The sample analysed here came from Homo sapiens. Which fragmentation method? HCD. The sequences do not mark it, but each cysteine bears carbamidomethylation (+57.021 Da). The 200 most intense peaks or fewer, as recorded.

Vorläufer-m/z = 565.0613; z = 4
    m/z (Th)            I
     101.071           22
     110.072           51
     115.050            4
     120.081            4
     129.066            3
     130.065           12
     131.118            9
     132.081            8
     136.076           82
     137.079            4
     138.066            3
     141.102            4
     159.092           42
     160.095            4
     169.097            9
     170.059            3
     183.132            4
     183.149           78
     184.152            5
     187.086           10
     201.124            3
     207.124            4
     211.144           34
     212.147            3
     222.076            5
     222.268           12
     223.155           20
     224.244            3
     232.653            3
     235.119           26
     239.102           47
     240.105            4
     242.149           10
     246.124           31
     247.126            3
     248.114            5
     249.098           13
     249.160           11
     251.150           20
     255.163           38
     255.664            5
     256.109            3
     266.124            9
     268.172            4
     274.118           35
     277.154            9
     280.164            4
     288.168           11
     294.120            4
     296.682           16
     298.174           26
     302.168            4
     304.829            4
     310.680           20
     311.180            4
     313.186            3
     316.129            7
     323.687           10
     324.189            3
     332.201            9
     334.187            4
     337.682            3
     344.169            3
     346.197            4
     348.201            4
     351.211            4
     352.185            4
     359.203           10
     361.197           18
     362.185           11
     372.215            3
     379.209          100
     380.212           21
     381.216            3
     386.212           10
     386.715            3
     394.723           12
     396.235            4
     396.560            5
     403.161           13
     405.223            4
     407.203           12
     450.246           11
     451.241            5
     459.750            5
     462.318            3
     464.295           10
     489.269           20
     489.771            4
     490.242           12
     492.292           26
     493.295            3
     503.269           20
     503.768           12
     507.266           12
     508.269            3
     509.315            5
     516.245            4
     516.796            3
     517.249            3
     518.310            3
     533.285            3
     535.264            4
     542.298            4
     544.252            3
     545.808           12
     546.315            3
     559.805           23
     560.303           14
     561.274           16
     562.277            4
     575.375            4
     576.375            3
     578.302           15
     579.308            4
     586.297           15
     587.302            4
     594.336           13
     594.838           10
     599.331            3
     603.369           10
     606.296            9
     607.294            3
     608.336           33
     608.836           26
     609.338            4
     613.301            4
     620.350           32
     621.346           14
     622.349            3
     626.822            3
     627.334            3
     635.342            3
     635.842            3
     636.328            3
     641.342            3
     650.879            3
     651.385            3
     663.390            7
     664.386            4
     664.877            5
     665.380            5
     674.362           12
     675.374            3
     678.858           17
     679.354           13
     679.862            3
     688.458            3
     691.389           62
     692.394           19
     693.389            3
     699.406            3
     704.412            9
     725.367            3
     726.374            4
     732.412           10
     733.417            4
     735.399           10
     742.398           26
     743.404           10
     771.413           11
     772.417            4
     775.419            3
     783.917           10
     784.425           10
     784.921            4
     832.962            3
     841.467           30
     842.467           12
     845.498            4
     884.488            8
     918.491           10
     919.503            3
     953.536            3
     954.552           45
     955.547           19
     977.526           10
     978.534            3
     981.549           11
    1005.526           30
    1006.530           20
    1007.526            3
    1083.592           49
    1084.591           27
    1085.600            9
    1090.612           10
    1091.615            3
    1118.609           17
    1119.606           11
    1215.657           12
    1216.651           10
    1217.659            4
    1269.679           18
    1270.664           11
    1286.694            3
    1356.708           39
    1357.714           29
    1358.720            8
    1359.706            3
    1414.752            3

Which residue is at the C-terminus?
Glycine, G.

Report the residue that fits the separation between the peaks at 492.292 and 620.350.
Between the peaks lies a gap of 128.058, matching glutamine (Q), for which the residue mass is 128.059.

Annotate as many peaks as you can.
101.071 = immonium Q, 110.072 = immonium H, 136.076 = immonium Y, 137.079 = immonium Y 13C, 141.102 = AP-28 internal, 159.092 = immonium W, 160.095 = immonium W 13C, 169.097 = AP internal, 183.149 = PL-28 internal, 184.152 = PL-28 internal 13C, 201.124 = LS internal, 207.124 = PH-28 internal, 211.144 = PL internal, 212.147 = PL internal 13C, 223.155 = HI-28 internal, 235.119 = PH internal, 239.102 = y2, 240.105 = y2 13C, 242.149 = b2, 246.124 = SW-28 internal, 247.126 = SW-28 internal 13C, 249.160 = IY-28 internal, 251.150 = HI internal, 256.109 = SW-18 internal, 266.124 = QH internal, 274.118 = SW internal, 277.154 = IY internal, 280.164 = PLS-18 internal, 298.174 = PLS internal, 302.168 = b5-17^2, 310.680 = b5^2, 311.180 = b5^2 13C, 313.186 = IQA internal, 316.129 = WE internal, 337.682 = b6-17^2, 346.197 = b6^2, 348.201 = PHI internal, 351.211 = a3, 352.185 = y3, 361.197 = b3-18, 362.185 = b3-17, 379.209 = b3, 380.212 = b3 13C, 381.216 = b3 13C2, 386.212 = b7-17^2, 386.715 = b7-17^2 13C, 394.723 = b7^2, 403.161 = SWE internal, 450.246 = HIQA internal, 464.295 = a4, 492.292 = b4, 493.295 = b4 13C, 507.266 = QHIQ internal, 508.269 = QHIQ internal 13C, 516.245 = LSWE internal, 542.298 = y9^2, 586.297 = y5, 587.302 = y5 13C, 613.301 = PLSWE internal, 620.350 = b5, 626.822 = y10-17^2, 635.342 = y10^2, 635.842 = y10^2 13C, 663.390 = a6, 674.362 = b6-17, 678.858 = y11^2, 679.354 = y11^2 13C, 679.862 = y11^2 13C2, 691.389 = b6, 692.394 = b6 13C, 725.367 = y6-17, 735.399 = y12^2, 742.398 = y6, 743.404 = y6 13C, 771.413 = b7-17, 772.417 = b7-17 13C, 775.419 = y13-17^2, 783.917 = y13^2, 784.425 = y13^2 13C, 784.921 = y13^2 13C2, 841.467 = y7, 842.467 = y7 13C, 884.488 = b8-17, 954.552 = y8, 955.547 = y8 13C, 1083.592 = y9, 1084.591 = y9 13C, 1085.600 = y9 13C2, 1269.679 = y10, 1356.708 = y11, 1357.714 = y11 13C, 1358.720 = y11 13C2

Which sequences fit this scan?
LQHIQAPLSWELVRPHIYG (near certain, 99%)